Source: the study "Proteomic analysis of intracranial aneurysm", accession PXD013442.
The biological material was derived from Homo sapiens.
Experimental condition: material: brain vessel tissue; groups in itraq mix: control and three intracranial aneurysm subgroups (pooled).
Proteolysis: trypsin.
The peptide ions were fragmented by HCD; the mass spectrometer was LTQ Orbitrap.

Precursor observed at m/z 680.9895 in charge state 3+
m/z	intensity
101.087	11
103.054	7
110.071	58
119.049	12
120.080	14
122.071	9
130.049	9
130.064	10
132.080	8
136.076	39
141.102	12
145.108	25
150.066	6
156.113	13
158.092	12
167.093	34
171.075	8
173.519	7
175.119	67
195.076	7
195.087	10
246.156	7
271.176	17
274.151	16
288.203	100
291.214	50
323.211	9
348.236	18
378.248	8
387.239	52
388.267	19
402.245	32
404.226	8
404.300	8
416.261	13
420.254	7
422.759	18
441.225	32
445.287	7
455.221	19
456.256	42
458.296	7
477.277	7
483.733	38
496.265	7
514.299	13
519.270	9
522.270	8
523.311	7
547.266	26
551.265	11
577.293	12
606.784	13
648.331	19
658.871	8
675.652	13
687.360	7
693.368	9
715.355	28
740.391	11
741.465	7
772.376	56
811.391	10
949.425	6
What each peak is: 175.12 -> y1 +R, 288.20 -> y2 +I, 577.29 -> y5 +SSD, 648.33 -> y6 +A, 811.39 -> y7 +Y, 274.15 -> b1 +[iTRAQ4plex]-E, 387.24 -> b2 +I, 547.27 -> b3 +C[Carbamidomethyl], 715.36 -> b5 +PA, 772.38 -> b6 +G, 455.22 -> b7++ +H, 483.73 -> b8++ +G, 158.09 -> y1-NH3, 271.18 -> y2-NH3, 606.78 -> b10-H2O++, 246.16 -> a1, 519.27 -> a3, 687.36 -> a5, 167.09 -> internal-GH-CO, 195.09 -> internal-GH, 110.07 -> H immonium, 136.08 -> Y immonium, 145.11 -> cleaved tag
Top candidate: [iTRAQ4plex]-EIC[Carbamidomethyl]PAGHGYTYASSDIR [0.99]
Modified residues: an iTRAQ 4-plex tag on the N-terminus and carbamidomethylation on C3
Formula: C85[13C]3H133N24[15N]O29S
Monoisotopic mass: 2039.9493 Da
Error: -1.3 ppm
Bond coverage: 12 of 16
Order not shown by the fragments: P4-A5, Y9-T10, S13-D15